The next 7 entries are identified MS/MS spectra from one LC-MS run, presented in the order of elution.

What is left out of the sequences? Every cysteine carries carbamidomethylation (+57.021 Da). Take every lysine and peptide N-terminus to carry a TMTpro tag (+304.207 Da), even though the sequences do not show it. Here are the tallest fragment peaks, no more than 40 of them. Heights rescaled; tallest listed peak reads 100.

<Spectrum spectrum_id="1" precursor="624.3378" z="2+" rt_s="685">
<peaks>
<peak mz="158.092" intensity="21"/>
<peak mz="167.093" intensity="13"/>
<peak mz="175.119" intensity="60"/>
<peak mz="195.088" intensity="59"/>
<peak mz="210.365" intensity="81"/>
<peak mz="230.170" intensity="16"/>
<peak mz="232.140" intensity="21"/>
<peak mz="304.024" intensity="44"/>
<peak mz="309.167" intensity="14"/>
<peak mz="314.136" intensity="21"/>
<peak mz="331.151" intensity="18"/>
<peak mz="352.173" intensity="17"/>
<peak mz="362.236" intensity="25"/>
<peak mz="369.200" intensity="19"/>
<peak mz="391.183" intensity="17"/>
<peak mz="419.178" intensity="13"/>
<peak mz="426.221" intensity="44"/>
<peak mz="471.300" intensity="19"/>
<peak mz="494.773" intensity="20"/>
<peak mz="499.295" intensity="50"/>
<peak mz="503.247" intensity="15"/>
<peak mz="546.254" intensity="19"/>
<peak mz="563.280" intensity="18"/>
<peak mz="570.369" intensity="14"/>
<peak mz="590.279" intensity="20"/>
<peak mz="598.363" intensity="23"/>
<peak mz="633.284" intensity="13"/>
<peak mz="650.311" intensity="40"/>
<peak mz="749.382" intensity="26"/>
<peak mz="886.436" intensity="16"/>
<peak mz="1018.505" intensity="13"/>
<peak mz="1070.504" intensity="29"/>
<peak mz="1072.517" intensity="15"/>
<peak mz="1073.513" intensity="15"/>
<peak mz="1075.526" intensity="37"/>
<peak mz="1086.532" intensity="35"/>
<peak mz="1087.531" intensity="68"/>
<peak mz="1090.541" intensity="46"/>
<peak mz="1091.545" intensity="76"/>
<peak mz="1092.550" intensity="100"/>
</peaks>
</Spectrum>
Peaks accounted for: 175.119 -> y1, 232.140 -> y2, 369.200 -> y3, 426.221 -> y4, 563.280 -> y5, 650.311 -> y6, 749.382 -> y7, 886.436 -> y8, 362.236 -> b1, 499.295 -> b2, 598.363 -> b3, 158.092 -> y1-NH3, 352.173 -> y3-NH3, 546.254 -> y5-NH3, 633.284 -> y6-NH3, 471.300 -> a2, 570.369 -> a3, 419.178 -> internal SHGH
Putative peptide: GHVSHGHGR (confidence 0.99)
Molecular formula: C46[13C]7H83N19[15N]2O14

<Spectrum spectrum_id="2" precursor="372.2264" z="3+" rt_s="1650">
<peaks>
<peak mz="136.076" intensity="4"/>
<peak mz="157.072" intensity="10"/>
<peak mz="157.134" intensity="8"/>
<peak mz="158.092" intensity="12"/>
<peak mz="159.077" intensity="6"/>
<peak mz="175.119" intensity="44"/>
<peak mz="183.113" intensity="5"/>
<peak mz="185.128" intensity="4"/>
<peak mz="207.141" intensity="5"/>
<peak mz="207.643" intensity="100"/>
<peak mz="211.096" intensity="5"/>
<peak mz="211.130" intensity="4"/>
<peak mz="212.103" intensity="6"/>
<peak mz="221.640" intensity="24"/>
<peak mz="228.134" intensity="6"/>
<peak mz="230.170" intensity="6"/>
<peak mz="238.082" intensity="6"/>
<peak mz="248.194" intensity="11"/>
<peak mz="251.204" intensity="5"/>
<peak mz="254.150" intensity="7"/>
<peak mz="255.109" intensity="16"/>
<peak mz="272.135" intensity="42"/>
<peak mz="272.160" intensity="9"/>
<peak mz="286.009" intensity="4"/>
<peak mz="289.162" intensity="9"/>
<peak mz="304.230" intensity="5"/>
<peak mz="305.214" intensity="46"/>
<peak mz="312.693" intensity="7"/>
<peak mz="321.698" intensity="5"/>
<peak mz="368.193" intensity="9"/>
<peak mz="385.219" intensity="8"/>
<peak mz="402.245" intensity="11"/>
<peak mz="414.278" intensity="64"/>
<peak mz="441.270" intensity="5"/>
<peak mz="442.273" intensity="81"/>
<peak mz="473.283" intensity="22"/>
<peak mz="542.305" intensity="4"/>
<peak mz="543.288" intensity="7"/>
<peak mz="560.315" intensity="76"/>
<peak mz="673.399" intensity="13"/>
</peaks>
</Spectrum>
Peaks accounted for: 175.119 -> y1, 289.162 -> y2, 402.245 -> y3, 473.283 -> y4, 560.315 -> y5, 673.399 -> y6, 442.273 -> b1, 221.640 -> b1 2+, 321.698 -> b3 2+, 158.092 -> y1-NH3, 272.135 -> y2-NH3, 385.219 -> y3-NH3, 542.305 -> y5-H2O, 543.288 -> y5-NH3, 312.693 -> b3-H2O 2+, 414.278 -> a1, 157.134 -> internal AI-CO, 159.077 -> internal SA, 185.128 -> internal AI, 228.134 -> internal IN, 254.150 -> internal ISA-H2O, 272.160 -> internal ISA, 305.214 -> intact tag
Putative peptide: HISAINR (confidence 0.99)
Molecular formula: C42[13C]7H84N14[15N]2O13

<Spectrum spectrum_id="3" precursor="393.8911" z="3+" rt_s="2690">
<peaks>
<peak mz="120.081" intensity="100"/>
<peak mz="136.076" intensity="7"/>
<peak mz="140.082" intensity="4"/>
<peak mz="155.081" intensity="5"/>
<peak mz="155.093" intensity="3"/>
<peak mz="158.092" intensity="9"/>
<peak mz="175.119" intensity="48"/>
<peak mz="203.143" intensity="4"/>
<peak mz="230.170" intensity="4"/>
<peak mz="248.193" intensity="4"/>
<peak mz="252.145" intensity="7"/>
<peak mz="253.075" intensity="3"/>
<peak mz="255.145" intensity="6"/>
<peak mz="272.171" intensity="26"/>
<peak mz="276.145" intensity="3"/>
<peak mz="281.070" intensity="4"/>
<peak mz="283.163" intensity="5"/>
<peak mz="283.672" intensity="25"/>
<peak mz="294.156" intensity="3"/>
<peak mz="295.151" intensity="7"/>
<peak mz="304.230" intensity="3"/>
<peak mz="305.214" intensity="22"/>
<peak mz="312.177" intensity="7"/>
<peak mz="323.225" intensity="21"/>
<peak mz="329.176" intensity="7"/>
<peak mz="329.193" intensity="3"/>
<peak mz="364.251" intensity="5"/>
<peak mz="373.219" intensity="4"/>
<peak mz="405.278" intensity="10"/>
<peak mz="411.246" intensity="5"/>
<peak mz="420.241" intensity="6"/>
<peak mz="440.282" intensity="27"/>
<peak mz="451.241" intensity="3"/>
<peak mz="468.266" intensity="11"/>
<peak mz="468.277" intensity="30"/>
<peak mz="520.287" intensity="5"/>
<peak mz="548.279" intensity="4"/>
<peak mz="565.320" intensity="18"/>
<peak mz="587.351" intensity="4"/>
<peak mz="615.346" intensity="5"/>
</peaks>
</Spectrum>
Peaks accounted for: 175.119 -> y1, 312.177 -> y2, 411.246 -> y3, 468.266 -> y4, 565.320 -> y5, 283.163 -> y5 2+, 468.277 -> b1, 615.346 -> b2, 158.092 -> y1-NH3, 295.151 -> y2-NH3, 451.241 -> y4-NH3, 440.282 -> a1, 587.351 -> a2, 155.081 -> internal PG, 294.156 -> internal GVH, 120.081 -> imm F, 136.076 -> imm Y, 305.214 -> intact tag
Putative peptide: YFPGVHR (confidence 0.99)
Molecular formula: C50[13C]7H83N13[15N]2O12

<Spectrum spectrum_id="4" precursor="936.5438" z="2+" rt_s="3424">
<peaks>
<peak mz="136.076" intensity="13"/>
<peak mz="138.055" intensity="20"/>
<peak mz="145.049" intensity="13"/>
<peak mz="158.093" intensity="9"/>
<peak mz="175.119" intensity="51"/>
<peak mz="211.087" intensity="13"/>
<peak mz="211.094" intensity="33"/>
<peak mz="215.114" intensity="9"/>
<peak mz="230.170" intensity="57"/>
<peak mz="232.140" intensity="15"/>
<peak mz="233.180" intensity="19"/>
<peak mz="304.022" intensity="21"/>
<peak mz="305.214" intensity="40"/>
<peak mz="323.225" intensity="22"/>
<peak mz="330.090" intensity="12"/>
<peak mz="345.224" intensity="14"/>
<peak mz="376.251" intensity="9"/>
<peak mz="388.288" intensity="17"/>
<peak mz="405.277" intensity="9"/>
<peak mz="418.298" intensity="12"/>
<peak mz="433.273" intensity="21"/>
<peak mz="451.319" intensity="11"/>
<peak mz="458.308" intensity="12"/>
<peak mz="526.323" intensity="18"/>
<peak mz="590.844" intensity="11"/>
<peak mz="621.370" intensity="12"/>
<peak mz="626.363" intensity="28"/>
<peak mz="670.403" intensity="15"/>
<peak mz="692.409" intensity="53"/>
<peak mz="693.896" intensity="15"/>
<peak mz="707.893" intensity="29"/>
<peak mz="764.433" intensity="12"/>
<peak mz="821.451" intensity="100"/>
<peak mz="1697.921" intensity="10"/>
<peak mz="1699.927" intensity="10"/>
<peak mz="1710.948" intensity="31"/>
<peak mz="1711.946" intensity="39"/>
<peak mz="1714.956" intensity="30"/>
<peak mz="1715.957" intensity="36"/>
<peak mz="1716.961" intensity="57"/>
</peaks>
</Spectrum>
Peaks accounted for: 175.119 -> y1, 232.140 -> y2, 345.224 -> y3, 458.308 -> y4, 621.370 -> y5, 692.409 -> y6, 821.451 -> y7, 433.273 -> b1, 590.844 -> b5 2+, 626.363 -> b6 2+, 707.893 -> b7 2+, 764.433 -> b8 2+, 158.093 -> y1-NH3, 215.114 -> y2-NH3, 405.277 -> a1, 136.076 -> imm Y, 305.214 -> intact tag
Putative peptide: QKADEAYLIGR (confidence 0.99)
Molecular formula: C71[13C]14H140N18[15N]4O24

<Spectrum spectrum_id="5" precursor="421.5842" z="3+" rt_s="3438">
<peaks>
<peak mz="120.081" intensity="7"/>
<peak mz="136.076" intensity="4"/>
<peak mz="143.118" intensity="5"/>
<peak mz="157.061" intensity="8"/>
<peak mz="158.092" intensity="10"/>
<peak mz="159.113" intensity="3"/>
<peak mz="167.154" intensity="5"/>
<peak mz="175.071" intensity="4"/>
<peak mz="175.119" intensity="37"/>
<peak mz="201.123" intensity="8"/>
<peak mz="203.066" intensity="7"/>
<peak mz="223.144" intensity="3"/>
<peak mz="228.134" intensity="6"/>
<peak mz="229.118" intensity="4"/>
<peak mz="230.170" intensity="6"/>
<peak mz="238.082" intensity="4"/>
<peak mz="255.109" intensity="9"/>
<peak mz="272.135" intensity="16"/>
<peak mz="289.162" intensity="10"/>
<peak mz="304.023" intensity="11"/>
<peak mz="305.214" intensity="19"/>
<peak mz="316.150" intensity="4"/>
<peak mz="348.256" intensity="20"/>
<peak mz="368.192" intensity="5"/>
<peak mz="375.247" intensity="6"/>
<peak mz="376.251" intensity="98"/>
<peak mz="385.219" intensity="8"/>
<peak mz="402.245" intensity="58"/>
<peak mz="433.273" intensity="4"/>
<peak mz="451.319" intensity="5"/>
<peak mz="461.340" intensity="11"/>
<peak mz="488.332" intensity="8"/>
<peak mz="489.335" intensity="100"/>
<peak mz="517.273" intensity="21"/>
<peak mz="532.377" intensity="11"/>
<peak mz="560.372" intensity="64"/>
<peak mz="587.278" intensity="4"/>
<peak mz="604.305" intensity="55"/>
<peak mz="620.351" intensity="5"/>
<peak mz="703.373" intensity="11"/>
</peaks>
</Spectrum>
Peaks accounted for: 175.119 -> y1, 289.162 -> y2, 402.245 -> y3, 517.273 -> y4, 604.305 -> y5, 703.373 -> y6, 376.251 -> b1, 489.335 -> b2, 560.372 -> b3, 158.092 -> y1-NH3, 272.135 -> y2-NH3, 385.219 -> y3-NH3, 587.278 -> y5-NH3, 348.256 -> a1, 461.340 -> a2, 532.377 -> a3, 175.071 -> internal SD-CO, 201.123 -> internal DL-CO, 203.066 -> internal SD, 228.134 -> internal LN, 229.118 -> internal DL, 316.150 -> internal SDL, 305.214 -> intact tag
Putative peptide: ALAVSDLNR (confidence 0.99)
Molecular formula: C48[13C]7H96N14[15N]2O17

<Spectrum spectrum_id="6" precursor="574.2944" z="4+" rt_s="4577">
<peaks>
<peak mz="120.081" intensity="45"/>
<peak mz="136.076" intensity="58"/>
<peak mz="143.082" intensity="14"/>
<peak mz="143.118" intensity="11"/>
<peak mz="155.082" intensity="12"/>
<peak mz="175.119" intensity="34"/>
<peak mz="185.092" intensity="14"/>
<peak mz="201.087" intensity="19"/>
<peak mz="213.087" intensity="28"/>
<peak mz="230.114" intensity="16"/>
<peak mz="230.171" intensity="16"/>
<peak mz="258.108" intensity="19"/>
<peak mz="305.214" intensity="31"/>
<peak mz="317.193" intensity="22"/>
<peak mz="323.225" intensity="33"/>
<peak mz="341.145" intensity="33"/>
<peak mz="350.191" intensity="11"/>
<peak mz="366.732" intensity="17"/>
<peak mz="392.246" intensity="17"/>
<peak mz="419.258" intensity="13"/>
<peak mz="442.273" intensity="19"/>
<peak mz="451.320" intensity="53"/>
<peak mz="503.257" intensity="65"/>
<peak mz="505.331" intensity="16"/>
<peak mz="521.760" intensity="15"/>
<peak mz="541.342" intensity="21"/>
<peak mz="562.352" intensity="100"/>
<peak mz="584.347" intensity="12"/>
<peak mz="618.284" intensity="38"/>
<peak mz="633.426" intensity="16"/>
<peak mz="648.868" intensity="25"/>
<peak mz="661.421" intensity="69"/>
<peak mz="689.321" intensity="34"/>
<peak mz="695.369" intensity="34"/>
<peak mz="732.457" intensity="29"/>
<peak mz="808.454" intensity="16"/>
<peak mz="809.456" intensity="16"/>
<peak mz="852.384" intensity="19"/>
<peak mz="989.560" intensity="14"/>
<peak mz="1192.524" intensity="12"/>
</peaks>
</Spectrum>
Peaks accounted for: 175.119 -> y1, 317.193 -> y3, 503.257 -> y5, 618.284 -> y6, 689.321 -> y7, 852.384 -> y8, 1192.524 -> y11, 392.246 -> b1, 505.331 -> b2, 562.352 -> b3, 661.421 -> b4, 732.457 -> b5, 989.560 -> b8, 633.426 -> a4, 143.082 -> internal AA, 185.092 -> internal PD-CO, 201.087 -> internal AE, 213.087 -> internal PD, 258.108 -> internal AEG, 341.145 -> internal PDQ, 136.076 -> imm Y, 305.214 -> intact tag
Putative peptide: SLGVAAEGIPDQYADGEAAR (confidence 0.99)
Molecular formula: C92[13C]7H157N25[15N]2O35

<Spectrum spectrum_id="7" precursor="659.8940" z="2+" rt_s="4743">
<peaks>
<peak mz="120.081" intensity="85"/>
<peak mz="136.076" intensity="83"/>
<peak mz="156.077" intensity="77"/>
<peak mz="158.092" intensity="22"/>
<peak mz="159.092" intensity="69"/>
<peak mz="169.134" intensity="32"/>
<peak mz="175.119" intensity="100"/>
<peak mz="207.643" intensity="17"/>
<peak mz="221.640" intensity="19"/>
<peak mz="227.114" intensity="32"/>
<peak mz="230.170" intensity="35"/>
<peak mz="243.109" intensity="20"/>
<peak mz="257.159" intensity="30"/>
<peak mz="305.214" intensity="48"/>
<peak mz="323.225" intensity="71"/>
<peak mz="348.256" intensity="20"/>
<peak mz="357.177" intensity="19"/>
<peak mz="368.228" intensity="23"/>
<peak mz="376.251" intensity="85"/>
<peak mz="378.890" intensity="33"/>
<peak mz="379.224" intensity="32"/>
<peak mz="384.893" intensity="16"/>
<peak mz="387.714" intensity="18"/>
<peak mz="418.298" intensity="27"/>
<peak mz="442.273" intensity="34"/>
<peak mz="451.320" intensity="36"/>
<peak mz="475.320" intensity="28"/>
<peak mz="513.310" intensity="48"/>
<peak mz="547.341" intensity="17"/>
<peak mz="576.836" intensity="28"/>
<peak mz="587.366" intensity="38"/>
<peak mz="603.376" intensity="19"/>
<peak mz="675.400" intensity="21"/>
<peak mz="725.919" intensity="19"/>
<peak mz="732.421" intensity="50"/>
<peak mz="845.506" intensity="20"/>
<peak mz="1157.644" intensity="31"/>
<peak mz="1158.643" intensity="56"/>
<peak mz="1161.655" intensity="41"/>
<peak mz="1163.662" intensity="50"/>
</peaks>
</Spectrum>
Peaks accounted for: 175.119 -> y1, 587.366 -> y4, 376.251 -> b1, 475.320 -> b2, 603.376 -> b3, 732.421 -> b4, 845.506 -> b5, 158.092 -> y1-NH3, 348.256 -> a1, 357.177 -> internal VQE, 159.092 -> imm W, 305.214 -> intact tag
Putative peptide: AVQELWLR (confidence 0.99)
Molecular formula: C55[13C]7H100N14[15N]2O15

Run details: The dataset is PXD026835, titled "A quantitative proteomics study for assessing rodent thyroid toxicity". The origin of the sample is Rattus norvegicus. Conditions of this sample: strain: Wistar (RjHan:WI), male; material: liver; fraction: 2. Proteolytic enzyme: trypsin. Spectra were acquired by HCD fragmentation; the instrument was Q Exactive HF.